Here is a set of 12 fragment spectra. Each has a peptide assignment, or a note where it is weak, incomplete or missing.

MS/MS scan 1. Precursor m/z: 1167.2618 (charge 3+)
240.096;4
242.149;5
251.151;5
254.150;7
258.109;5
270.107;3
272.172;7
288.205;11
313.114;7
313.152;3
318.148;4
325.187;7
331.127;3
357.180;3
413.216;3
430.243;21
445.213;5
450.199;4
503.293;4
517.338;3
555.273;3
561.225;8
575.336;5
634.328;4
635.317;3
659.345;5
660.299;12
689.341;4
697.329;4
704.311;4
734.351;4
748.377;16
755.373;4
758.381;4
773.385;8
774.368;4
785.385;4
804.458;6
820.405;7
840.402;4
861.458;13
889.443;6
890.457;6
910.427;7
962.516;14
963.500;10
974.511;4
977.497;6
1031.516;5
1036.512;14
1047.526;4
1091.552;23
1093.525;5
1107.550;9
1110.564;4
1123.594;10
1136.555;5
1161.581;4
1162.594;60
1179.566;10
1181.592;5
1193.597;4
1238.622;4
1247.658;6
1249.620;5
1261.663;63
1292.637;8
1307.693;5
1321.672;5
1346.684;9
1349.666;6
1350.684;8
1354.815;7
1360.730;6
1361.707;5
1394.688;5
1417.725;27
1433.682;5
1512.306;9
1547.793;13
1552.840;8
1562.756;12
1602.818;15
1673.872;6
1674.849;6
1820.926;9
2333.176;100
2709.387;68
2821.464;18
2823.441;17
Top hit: GGTDFTVLPVQLHGDAAFAGQGVVAETLNMSQLR 99%
Bonds covered: 17 of 33 | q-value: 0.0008 | Organism: Streptomyces rimosus | Observed mass: 3498.764 Da | Order not shown by the fragments: G1-D4, F5-L8, P9-L12, H13-A17, G20-Q21, S31-Q32, L33-R34
Interpreted peaks: [(242.149, "int(QL)"), (251.151, "int(LH)"), (258.109, "int(DAA)"), (288.205, "y2"), (313.114, "b4-H2O"), (325.187, "int(PVQ)"), (331.127, "b4"), (503.293, "y4"), (561.225, "b6-H2O"), (634.328, "y5"), (660.299, "b7-H2O"), (748.377, "y6"), (773.385, "b8-H2O"), (861.458, "y7"), (962.516, "y8"), (1091.552, "y9"), (1136.555, "y22 2+"), (1161.581, "precursor-NH3 3+"), (1162.594, "y10"), (1261.663, "y11"), (1346.684, "y26-NH3 2+"), (1360.730, "y12"), (1417.725, "y13"), (1602.818, "y15"), (1673.872, "y16"), (1820.926, "y17"), (2709.387, "y26")]

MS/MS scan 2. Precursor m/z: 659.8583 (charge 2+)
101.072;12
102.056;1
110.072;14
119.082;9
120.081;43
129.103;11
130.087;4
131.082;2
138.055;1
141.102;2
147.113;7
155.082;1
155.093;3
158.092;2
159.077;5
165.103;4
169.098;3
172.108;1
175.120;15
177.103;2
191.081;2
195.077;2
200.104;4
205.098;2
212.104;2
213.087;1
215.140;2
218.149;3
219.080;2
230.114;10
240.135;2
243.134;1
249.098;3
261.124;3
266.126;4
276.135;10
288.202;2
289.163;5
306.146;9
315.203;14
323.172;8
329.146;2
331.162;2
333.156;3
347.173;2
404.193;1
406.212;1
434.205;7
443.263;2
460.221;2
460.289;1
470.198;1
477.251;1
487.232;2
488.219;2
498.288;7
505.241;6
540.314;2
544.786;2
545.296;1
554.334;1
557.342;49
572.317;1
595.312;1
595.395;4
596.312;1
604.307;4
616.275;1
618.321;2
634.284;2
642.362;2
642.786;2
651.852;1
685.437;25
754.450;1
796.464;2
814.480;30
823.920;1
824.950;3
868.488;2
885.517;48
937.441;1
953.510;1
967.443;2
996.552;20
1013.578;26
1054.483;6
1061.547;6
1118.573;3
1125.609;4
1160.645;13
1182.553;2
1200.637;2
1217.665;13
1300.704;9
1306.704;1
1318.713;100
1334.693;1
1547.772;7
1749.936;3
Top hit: TGFQAEKPATLR 99%
Bonds covered: 10 of 11 | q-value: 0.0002 | Organism: Streptomyces rimosus | Observed mass: 1317.702 Da | Order not shown by the fragments: A9-T10
Interpreted peaks: [(101.072, "imm(Q)"), (102.056, "imm(E)"), (120.081, "imm(F)"), (131.082, "a2"), (141.102, "int(PA-CO)"), (158.092, "y1-NH3"), (159.077, "b2"), (169.098, "int(PA)"), (172.108, "int(QA-CO)"), (175.120, "y1"), (177.103, "int(GF-CO)"), (200.104, "int(QA)"), (205.098, "int(GF)"), (215.140, "int(TL)"), (276.135, "int(FQ)"), (288.202, "y2"), (306.146, "b3"), (329.146, "int(QAE)"), (333.156, "int(GFQ)"), (347.173, "int(FQA)"), (404.193, "int(GFQA)"), (406.212, "a4"), (434.205, "b4"), (443.263, "y8 2+"), (460.289, "y4"), (487.232, "b5-H2O"), (488.219, "b5-NH3"), (498.288, "y9-H2O 2+"), (505.241, "b5"), (540.314, "y5-NH3"), (557.342, "y5"), (572.317, "y10-NH3 2+"), (616.275, "b6-H2O"), (634.284, "b6"), (685.437, "y6"), (796.464, "y7-H2O"), (814.480, "y7"), (868.488, "y8-NH3"), (885.517, "y8"), (996.552, "y9-NH3"), (1013.578, "y9"), (1160.645, "y10"), (1200.637, "y11-NH3"), (1217.665, "y11"), (1318.713, "precursor")]

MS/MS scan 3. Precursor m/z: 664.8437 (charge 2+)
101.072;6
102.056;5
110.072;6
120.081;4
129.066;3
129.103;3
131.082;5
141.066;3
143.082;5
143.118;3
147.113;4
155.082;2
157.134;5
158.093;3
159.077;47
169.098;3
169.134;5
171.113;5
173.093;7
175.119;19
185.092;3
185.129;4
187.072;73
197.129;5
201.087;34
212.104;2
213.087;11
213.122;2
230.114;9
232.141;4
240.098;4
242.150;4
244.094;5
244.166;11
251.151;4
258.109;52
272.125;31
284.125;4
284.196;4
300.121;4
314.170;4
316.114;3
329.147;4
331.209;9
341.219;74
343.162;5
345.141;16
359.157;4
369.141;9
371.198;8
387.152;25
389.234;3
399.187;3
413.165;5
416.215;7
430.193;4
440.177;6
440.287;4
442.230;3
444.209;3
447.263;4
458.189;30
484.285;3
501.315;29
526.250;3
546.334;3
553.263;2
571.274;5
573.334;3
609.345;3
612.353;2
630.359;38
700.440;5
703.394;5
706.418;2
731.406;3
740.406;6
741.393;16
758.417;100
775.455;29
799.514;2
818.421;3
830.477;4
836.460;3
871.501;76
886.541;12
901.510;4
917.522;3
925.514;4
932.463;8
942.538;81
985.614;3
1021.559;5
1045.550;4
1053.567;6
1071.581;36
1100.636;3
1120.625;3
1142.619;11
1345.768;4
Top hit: DAAEAIQELGGVR 99%
Bonds covered: 9 of 12 | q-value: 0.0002 | Organism: Streptomyces rimosus | Observed mass: 1327.673 Da | Order not shown by the fragments: D1-A2, L9-G10, G11-V12
Interpreted peaks: [(101.072, "imm(Q)"), (102.056, "imm(E)"), (143.082, "int(AA)"), (143.118, "int(LG-CO)"), (157.134, "int(AI-CO)"), (158.093, "y1-NH3"), (159.077, "a2"), (171.113, "int(LG)"), (173.093, "int(AE-CO)"), (175.119, "y1"), (185.129, "int(AI)"), (187.072, "b2"), (201.087, "int(AE)"), (230.114, "a3"), (240.098, "b3-H2O"), (242.150, "int(IQ)"), (258.109, "b3"), (272.125, "int(AAE)"), (314.170, "int(EAI)"), (331.209, "y3"), (343.162, "int(AAEA)"), (359.157, "a4"), (369.141, "b4-H2O"), (387.152, "b4"), (430.193, "a5"), (440.177, "b5-H2O"), (442.230, "int(EAIQ)"), (458.189, "b5"), (484.285, "y5-NH3"), (501.315, "y5"), (553.263, "b6-H2O"), (571.274, "b6"), (612.353, "y6-H2O"), (630.359, "y6"), (740.406, "y7-H2O"), (741.393, "y7-NH3"), (758.417, "y7"), (871.501, "y8"), (925.514, "y9-NH3"), (942.538, "y9"), (1053.567, "y10-H2O"), (1071.581, "y10"), (1142.619, "y11")]

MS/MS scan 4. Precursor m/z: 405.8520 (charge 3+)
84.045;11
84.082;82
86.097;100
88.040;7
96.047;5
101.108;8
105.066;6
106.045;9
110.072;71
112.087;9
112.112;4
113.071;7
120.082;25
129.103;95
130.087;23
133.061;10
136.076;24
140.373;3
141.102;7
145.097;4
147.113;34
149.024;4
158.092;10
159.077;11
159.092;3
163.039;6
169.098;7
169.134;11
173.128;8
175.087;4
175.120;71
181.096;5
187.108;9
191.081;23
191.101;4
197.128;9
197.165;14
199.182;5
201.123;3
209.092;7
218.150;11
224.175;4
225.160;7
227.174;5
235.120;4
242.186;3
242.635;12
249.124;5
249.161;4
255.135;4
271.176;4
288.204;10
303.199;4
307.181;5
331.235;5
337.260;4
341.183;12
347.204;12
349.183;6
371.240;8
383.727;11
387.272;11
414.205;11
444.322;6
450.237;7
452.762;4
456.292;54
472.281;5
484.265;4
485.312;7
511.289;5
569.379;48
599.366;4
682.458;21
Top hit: DC(+57.02)LDDLHATR 90%
Bonds covered: 4 of 9 | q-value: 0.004 | Organism: Streptomyces rimosus | Observed mass: 1214.534 Da | Order not shown by the fragments: D1-L3, D4-L6, A8-T9
Interpreted peaks: [(86.097, "imm(L/I)"), (88.040, "a1"), (110.072, "imm(H)"), (112.087, "imm(R-NH3)"), (158.092, "y1-NH3"), (175.120, "y1"), (242.635, "y4 2+"), (347.204, "y3"), (414.205, "y7 2+"), (484.265, "y4")]

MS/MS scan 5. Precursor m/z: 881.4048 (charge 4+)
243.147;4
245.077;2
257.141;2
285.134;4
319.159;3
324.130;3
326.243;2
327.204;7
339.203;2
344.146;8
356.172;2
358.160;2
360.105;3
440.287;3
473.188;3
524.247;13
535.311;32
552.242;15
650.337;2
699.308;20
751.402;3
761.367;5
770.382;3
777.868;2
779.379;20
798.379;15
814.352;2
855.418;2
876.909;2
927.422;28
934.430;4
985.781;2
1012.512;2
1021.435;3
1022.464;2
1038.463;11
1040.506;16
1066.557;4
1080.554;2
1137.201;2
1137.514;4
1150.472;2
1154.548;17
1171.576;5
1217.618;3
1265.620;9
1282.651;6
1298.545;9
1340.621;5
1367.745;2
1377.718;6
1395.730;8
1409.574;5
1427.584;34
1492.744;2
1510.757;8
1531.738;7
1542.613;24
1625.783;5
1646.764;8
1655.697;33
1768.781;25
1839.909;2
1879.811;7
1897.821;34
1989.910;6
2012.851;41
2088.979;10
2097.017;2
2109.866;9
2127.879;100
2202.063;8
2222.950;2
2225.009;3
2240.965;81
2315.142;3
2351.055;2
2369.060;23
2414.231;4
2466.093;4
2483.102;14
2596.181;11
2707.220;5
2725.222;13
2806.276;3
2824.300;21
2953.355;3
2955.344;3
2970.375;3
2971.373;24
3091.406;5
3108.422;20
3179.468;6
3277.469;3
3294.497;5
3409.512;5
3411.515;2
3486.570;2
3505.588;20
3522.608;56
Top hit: LDDAHFVELNKLDDELLDEMESGDEDGFRR 99%
Bonds covered: 23 of 29 | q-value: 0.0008 | Organism: Streptomyces rimosus | Observed mass: 3521.590 Da | Order not shown by the fragments: M20-E21, S22-D24, G27-R30
Interpreted peaks: [(243.147, "int(NK)"), (245.077, "int(DE)"), (257.141, "int(HF-CO)"), (285.134, "int(HF)"), (324.130, "int(DAH)"), (344.146, "b3"), (356.172, "int(AHF)"), (358.160, "int(DEL)"), (360.105, "int(DDE)"), (473.188, "int(LDDE)"), (524.247, "a5"), (535.311, "y4"), (552.242, "b5"), (650.337, "y5"), (699.308, "b6"), (761.367, "y6-H2O"), (770.382, "a7"), (779.379, "y6"), (798.379, "b7"), (876.909, "precursor-H2O 4+"), (927.422, "b8"), (1012.512, "a9"), (1021.435, "y9-NH3"), (1038.463, "y9"), (1040.506, "b9"), (1137.514, "b10-NH3"), (1150.472, "y10-NH3"), (1154.548, "b10"), (1265.620, "b11-NH3"), (1282.651, "b11"), (1298.545, "y11"), (1377.718, "b12-H2O"), (1395.730, "b12"), (1409.574, "y12-H2O"), (1427.584, "y12"), (1492.744, "b13-H2O"), (1510.757, "b13"), (1542.613, "y13"), (1625.783, "b14"), (1655.697, "y14"), (1768.781, "y15"), (1879.811, "y16-H2O"), (1897.821, "y16"), (2012.851, "y17"), (2109.866, "y18-H2O"), (2127.879, "y18"), (2222.950, "y19-H2O"), (2240.965, "y19"), (2351.055, "y20-H2O"), (2369.060, "y20"), (2466.093, "y21-NH3"), (2483.102, "y21"), (2596.181, "y22"), (2707.220, "y23-H2O"), (2725.222, "y23"), (2806.276, "y24-H2O"), (2824.300, "y24"), (2953.355, "y25-H2O"), (2971.373, "y25"), (3091.406, "y26-NH3"), (3108.422, "y26"), (3179.468, "y27"), (3277.469, "y28-NH3"), (3294.497, "y28"), (3409.512, "y29"), (3522.608, "precursor")]

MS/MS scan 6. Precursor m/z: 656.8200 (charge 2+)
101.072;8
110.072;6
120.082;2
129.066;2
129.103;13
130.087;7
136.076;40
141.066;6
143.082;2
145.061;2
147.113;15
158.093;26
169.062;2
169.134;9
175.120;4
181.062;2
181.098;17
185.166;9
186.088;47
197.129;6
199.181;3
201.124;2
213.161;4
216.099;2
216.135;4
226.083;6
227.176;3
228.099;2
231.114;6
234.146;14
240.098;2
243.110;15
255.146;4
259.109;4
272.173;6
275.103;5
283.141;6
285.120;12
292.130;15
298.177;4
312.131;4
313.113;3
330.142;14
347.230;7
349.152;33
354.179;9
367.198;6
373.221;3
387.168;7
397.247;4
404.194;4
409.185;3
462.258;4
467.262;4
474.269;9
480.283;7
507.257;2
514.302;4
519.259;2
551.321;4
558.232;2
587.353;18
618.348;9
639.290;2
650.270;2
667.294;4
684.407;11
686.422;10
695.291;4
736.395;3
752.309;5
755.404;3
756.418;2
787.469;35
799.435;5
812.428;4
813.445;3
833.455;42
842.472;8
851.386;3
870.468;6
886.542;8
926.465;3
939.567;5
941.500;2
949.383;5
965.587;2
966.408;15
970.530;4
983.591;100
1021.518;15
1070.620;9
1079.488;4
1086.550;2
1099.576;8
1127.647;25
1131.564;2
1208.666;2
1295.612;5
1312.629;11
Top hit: (-17.03)-QFQNGHGVDLSK 99%
Bonds covered: 10 of 11 | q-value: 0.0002 | Organism: Streptomyces rimosus | Observed mass: 1311.625 Da | Order not shown by the fragments: Q1-F2
Interpreted peaks: [(101.072, "imm(Q)"), (110.072, "imm(H)"), (120.082, "imm(F)"), (129.103, "y1-H2O"), (130.087, "y1-NH3"), (147.113, "y1"), (216.135, "y2-H2O"), (231.114, "a2"), (234.146, "y2"), (259.109, "b2"), (347.230, "y3"), (387.168, "b3"), (462.258, "y4"), (519.259, "y10-NH3 2+"), (558.232, "b5"), (618.348, "y6"), (667.294, "a6"), (695.291, "b6"), (752.309, "b7"), (755.404, "y7"), (812.428, "y8"), (851.386, "b8"), (926.465, "y9"), (949.383, "b9-NH3"), (966.408, "b9"), (1079.488, "b10"), (1312.629, "precursor")]

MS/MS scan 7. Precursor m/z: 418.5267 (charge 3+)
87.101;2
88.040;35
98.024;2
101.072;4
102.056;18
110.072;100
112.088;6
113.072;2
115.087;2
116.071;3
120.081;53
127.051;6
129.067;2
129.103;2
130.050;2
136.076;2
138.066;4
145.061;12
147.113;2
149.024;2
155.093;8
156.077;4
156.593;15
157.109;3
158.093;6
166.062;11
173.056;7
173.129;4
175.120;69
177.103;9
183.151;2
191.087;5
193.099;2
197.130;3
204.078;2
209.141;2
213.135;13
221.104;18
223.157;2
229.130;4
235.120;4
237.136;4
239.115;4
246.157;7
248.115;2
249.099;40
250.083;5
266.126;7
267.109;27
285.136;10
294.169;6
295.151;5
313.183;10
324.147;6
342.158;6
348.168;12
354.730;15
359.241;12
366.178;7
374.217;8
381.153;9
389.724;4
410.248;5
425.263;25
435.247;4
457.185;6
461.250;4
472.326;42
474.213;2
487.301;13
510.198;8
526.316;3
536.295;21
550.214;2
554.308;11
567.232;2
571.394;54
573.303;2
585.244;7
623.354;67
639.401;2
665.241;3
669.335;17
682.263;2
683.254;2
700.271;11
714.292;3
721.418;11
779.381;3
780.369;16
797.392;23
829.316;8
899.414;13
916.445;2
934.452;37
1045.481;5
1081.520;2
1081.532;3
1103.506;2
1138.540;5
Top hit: DGFHQDEIHR 99%
Bonds covered: 9 of 9 | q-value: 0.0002 | Organism: Streptomyces rimosus | Observed mass: 1252.558 Da | Order not shown by the fragments: none
Interpreted peaks: [(88.040, "a1"), (101.072, "imm(Q)"), (102.056, "imm(E)"), (110.072, "imm(H)"), (112.088, "imm(R-NH3)"), (120.081, "imm(F)"), (145.061, "a2"), (156.593, "y2 2+"), (157.109, "y1-H2O"), (158.093, "y1-NH3"), (173.056, "b2"), (175.120, "y1"), (213.135, "y3 2+"), (266.126, "int(HQ)"), (285.136, "int(FH)"), (294.169, "y2-H2O"), (295.151, "y2-NH3"), (342.158, "int(GFH)"), (381.153, "int(HQD)"), (425.263, "y3"), (457.185, "b4"), (510.198, "int(HQDE)"), (536.295, "y4-H2O"), (554.308, "y4"), (567.232, "b5-H2O"), (585.244, "b5"), (669.335, "y5"), (682.263, "b6-H2O"), (700.271, "b6"), (779.381, "y6-H2O"), (780.369, "y6-NH3"), (797.392, "y6"), (829.316, "b7"), (916.445, "y7-H2O"), (934.452, "y7"), (1081.520, "y8"), (1138.540, "y9")]

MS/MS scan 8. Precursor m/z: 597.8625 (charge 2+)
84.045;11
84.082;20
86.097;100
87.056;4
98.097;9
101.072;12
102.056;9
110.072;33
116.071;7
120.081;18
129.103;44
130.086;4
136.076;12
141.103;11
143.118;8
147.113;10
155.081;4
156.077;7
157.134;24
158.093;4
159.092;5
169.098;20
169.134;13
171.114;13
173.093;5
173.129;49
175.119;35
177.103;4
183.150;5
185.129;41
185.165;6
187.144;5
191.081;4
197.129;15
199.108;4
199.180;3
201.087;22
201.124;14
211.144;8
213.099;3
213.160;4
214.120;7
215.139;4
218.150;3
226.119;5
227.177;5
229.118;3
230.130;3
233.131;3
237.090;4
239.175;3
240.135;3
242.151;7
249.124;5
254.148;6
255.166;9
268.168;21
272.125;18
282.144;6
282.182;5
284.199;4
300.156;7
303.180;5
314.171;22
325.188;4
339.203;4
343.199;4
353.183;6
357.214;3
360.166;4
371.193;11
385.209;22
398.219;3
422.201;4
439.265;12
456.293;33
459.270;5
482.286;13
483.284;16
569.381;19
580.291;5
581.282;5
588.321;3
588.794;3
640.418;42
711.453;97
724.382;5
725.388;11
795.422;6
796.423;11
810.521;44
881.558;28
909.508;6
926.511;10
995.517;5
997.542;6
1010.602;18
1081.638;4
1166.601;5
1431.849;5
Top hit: LAEAVAALPLAR 99%
Bonds covered: 9 of 11 | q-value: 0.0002 | Organism: Streptomyces rimosus | Observed mass: 1193.710 Da | Order not shown by the fragments: P9-A11
Interpreted peaks: [(84.045, "imm(E-H2O)"), (86.097, "imm(L/I)"), (102.056, "imm(E)"), (143.118, "int(AV-CO)"), (157.134, "a2"), (158.093, "y1-NH3"), (171.114, "int(AV)"), (173.093, "int(AE-CO)"), (175.119, "y1"), (183.150, "int(LP-CO)"), (185.129, "b2"), (201.087, "int(AE)"), (211.144, "int(LP)"), (242.151, "int(AVA)"), (272.125, "int(AEA)"), (282.144, "int(EAV-H2O)"), (282.182, "int(ALP)"), (300.156, "int(EAV)"), (314.171, "b3"), (357.214, "a4"), (371.193, "int(AEAV)"), (385.209, "b4"), (439.265, "y4-NH3"), (456.293, "y4"), (569.381, "y5"), (640.418, "y6"), (711.453, "y7"), (810.521, "y8"), (881.558, "y9"), (1010.602, "y10"), (1081.638, "y11")]

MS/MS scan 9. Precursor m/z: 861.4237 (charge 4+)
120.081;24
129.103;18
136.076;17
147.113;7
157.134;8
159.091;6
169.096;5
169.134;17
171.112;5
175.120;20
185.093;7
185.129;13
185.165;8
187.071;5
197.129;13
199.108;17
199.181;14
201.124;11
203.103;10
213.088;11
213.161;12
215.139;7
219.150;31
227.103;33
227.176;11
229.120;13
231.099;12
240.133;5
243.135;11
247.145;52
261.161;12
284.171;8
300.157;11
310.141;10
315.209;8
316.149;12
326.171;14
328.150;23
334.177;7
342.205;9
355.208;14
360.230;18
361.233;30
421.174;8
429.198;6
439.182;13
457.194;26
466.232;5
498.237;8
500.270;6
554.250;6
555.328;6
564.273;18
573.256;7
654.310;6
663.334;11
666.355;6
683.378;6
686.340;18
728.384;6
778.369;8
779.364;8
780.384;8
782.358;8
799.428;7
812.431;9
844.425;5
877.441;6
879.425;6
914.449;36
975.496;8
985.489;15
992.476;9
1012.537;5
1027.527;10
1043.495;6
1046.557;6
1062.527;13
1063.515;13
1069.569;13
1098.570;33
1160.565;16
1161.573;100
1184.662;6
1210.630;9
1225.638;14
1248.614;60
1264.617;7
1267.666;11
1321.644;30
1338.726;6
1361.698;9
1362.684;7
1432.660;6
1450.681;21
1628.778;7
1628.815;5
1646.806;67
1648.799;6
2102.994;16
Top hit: GEKEEILDLALEPETEPVEGTTSYEQSIAHK 99%
Bonds covered: 21 of 30 | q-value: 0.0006 | Organism: Streptomyces rimosus | Observed mass: 3441.666 Da | Order not shown by the fragments: G1-E2, L11-E12, P13-E16, P17-V18, S27-I28
Interpreted peaks: [(129.103, "y1-H2O"), (136.076, "imm(Y)"), (147.113, "y1"), (187.071, "b2"), (284.171, "y2"), (300.157, "int(DLA)"), (310.141, "int(PET-H2O)"), (326.171, "int(EPV)"), (328.150, "int(PET)"), (342.205, "int(ILD)"), (355.208, "y3"), (421.174, "int(YEQ)"), (457.194, "int(EPET)"), (500.270, "int(KEEI)"), (554.250, "int(PETEP)"), (555.328, "y5"), (573.256, "b5"), (666.355, "y6-NH3"), (683.378, "y6"), (686.340, "b6"), (799.428, "b7"), (812.431, "y7"), (879.425, "y16-H2O 2+"), (914.449, "b8"), (975.496, "y8"), (1027.527, "b9"), (1043.495, "y28 3+"), (1062.527, "y9"), (1098.570, "b10"), (1264.617, "y11"), (1321.644, "y12"), (1432.660, "y13-H2O"), (1450.681, "y13"), (1628.778, "y15-H2O"), (1628.815, "y29 2+"), (1646.806, "y15"), (1648.799, "b30 2+"), (2102.994, "y19")]

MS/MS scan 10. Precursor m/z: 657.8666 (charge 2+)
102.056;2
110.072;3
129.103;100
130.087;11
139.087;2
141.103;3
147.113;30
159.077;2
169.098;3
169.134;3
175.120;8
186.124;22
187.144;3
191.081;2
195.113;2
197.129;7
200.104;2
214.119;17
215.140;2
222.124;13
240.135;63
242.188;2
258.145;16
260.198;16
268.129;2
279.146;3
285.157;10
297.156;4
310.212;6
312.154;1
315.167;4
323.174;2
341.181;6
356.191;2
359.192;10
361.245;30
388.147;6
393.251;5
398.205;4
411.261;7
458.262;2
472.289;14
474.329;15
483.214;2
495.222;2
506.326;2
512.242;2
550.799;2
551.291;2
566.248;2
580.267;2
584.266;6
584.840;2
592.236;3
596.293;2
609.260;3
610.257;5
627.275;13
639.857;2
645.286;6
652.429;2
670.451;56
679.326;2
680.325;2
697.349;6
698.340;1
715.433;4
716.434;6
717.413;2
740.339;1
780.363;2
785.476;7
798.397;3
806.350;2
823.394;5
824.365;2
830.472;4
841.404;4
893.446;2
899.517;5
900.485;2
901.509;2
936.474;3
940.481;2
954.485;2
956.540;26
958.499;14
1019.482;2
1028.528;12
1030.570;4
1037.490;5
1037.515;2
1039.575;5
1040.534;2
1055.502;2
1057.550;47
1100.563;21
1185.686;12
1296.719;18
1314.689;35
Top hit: EKTGNDPVITLK 99%
Bonds covered: 10 of 11 | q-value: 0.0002 | Organism: Streptomyces rimosus | Observed mass: 1313.719 Da | Order not shown by the fragments: P7-V8
Interpreted peaks: [(102.056, "a1"), (129.103, "y1-H2O"), (130.087, "y1-NH3"), (147.113, "y1"), (159.077, "int(TG)"), (169.134, "int(PV-CO)"), (187.144, "int(IT-CO)"), (197.129, "int(PV)"), (215.140, "int(IT)"), (240.135, "b2-H2O"), (242.188, "y2-H2O"), (258.145, "b2"), (260.198, "y2"), (310.212, "int(PVI)"), (312.154, "int(DPV)"), (341.181, "b3-H2O"), (359.192, "b3"), (361.245, "y3"), (388.147, "int(TGND)"), (398.205, "b4-H2O"), (411.261, "int(PVIT)"), (474.329, "y4"), (512.242, "b5-H2O"), (627.275, "b6-H2O"), (645.286, "b6"), (670.451, "y6"), (785.476, "y7"), (823.394, "b8-H2O"), (841.404, "b8"), (899.517, "y8"), (936.474, "b9-H2O"), (954.485, "b9"), (956.540, "y9"), (1039.575, "y10-H2O"), (1185.686, "y11")]

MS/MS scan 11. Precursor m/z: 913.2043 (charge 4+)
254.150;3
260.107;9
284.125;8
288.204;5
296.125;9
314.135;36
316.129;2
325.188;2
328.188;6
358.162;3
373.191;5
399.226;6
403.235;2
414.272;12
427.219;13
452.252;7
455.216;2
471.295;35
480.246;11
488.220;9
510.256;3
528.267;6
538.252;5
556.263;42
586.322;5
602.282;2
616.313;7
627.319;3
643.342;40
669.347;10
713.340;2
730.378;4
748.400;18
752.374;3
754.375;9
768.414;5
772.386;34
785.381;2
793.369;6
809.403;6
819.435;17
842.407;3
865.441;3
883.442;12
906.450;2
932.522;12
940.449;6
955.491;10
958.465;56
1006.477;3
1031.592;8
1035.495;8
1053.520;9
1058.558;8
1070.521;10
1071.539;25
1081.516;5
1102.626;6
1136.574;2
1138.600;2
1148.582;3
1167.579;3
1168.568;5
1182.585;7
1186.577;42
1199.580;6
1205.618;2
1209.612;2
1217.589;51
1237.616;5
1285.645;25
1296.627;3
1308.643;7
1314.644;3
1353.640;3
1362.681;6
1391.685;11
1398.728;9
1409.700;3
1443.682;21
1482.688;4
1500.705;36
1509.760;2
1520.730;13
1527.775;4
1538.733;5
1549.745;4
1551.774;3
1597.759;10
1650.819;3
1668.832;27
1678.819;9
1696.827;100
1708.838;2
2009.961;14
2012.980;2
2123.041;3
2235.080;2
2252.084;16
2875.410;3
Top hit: GGFASLLLGSNGMAC(+57.02)AAHSEGPVVVVPRPDRGDAER 60%; else something else 40%
Observed mass: 3648.788 Da
Interpreted peaks: [(1053.520, "y9-H2O"), (1071.539, "y9"), (1168.568, "y10"), (1205.618, "b13"), (1308.643, "y25-NH3 2+"), (1650.819, "y32-NH3 2+")]

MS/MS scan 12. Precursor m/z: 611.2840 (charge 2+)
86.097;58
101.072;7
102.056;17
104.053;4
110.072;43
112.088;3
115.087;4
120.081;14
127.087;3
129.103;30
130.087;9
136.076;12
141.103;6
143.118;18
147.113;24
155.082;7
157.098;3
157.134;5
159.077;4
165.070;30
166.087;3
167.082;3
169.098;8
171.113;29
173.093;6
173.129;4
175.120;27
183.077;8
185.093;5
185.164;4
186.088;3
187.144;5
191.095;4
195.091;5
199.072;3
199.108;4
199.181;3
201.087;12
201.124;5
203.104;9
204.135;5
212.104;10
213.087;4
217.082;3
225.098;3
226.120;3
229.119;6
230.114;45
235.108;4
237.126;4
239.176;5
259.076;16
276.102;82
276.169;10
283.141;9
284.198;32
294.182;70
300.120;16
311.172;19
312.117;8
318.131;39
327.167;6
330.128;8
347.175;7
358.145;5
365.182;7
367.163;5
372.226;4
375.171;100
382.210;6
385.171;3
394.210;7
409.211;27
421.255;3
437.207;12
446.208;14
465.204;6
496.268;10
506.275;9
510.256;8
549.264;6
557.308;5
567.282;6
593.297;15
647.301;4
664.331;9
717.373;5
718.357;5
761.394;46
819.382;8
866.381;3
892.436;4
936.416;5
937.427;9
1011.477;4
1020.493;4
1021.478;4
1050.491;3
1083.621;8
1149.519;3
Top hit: EAEMPAGDFVR 90%
Bonds covered: 7 of 10 | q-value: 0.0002 | Organism: Streptomyces rimosus | Observed mass: 1220.553 Da | Order not shown by the fragments: E1-A2, G7-D8, F9-V10
Interpreted peaks: [(102.056, "a1"), (104.053, "imm(M)"), (112.088, "imm(R-NH3)"), (120.081, "imm(F)"), (173.093, "a2"), (175.120, "y1"), (183.077, "b2-H2O"), (201.087, "b2"), (312.117, "b3-H2O"), (330.128, "b3"), (421.255, "y3"), (593.297, "y5"), (664.331, "y6"), (761.394, "y7"), (892.436, "y8"), (1021.478, "y9")]

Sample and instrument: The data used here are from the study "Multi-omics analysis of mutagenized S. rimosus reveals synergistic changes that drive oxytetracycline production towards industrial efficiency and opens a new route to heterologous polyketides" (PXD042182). Sample source (organism): Streptomyces rimosus subsp. rimosus. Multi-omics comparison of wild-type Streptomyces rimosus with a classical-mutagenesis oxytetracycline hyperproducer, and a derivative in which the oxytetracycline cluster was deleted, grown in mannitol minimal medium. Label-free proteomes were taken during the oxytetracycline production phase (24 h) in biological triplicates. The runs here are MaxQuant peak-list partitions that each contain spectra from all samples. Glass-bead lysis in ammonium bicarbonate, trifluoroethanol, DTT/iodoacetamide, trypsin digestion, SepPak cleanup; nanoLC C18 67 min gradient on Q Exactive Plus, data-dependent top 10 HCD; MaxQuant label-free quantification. Digested with trypsin. Note that fragments of known charge are reported as if singly charged.